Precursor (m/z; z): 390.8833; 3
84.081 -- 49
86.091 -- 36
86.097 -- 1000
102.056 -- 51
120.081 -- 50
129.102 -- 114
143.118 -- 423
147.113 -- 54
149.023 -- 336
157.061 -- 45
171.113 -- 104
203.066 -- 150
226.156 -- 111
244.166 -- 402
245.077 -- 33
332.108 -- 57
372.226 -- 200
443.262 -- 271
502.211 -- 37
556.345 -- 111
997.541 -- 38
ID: GLSDEILAGAPK
Estimated confidence: firm
Modifications: none; Calculated mass: 1169.6292 Da; Error: -1.0 ppm; Intensity explained: 86%
Peaks accounted for: 84.081 -> imm. K-NH3 | 86.097 -> imm. L/I | 102.056 -> imm. E | 129.102 -> y1-H2O | 143.118 -> a2 | 147.113 -> y1 | 171.113 -> b2 | 203.066 -> int SD | 226.156 -> y2-H2O | 244.166 -> y2 | 245.077 -> int DE | 332.108 -> int SDE | 372.226 -> y4 | 443.262 -> y5 | 502.211 -> b5 | 556.345 -> y6

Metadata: The sample was obtained from Microbacterium sp. Experimental condition: strain: HG3. The peptides come from proteins digested with trypsin. Acquisition was done on Q Exactive HF.